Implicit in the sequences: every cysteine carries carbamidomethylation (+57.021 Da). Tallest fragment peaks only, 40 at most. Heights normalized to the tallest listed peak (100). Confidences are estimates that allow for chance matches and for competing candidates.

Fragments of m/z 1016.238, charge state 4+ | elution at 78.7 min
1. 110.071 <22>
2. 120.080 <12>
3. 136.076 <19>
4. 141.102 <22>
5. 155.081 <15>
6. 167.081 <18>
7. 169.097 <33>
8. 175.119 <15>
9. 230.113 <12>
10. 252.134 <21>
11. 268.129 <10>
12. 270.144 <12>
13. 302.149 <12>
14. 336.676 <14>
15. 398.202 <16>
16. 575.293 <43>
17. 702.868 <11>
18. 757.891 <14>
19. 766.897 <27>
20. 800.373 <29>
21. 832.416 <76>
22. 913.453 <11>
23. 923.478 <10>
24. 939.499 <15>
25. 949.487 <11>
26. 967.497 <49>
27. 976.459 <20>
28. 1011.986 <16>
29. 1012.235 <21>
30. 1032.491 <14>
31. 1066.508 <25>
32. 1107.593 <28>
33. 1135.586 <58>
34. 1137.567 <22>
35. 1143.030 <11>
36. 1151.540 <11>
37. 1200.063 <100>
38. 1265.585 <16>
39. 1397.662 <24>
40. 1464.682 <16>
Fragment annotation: 175.119 = y1+ +R, 800.373 = y6+, 913.453 = y7+ +L, 1397.662 = y11+, 1066.508 = y18++, 1151.540 = y20++ +ST(-h2o), 1200.063 = y21++ +P, 1265.585 = y22++ +M, 976.459 = y26+++, 1032.491 = y28+++ +PA, 575.293 = b5+, 336.676 = b6++ +P, 967.497 = b9+ +PPT, 1135.586 = b11+ +PA, 702.868 = b14++ +PAT, 766.897 = b15++ +Q, 832.416 = b16++ +M, 1143.030 = y20-NH3++, 949.487 = b9-H2O+, 757.891 = b15-H2O++, 939.499 = a9+, 1107.593 = a11+, 1011.986 = precursor-NH3++++, 141.102 = internal AP-CO, 155.081 = internal PG, 169.097 = internal AP, 230.113 = internal TQ, 252.134 = internal TPA-H2O, 268.129 = internal PST(-h2o), 270.144 = internal TPA, 302.149 = internal PGF, 398.202 = internal PATQ, 110.071 = immonium H, 120.080 = immonium F, 136.076 = immonium Y, 1012.235 = precursor-NH3++++ M+1
Top candidate: RPSYAPPPTPAPATQMPST(-h2o)PGFVGYNPYSHLAYNNYR
Probability: 20%
Could also be: RPSYAPPPTPAPATQMPS(-h2o)TPGFVGYNPYSHLAYNNYR (20%)
Measured neutral mass: 4060.923 Da

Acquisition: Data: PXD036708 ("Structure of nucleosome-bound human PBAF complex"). Species: Homo sapiens. Sample conditions: strain: Expi293F; material: purified recombinant PBAF complex bound to acetylated nucleosome; treatment: DSS cross-linking with ADP-BeF3. Cleavage enzyme: trypsin. These are HCD spectra acquired on Q Exactive.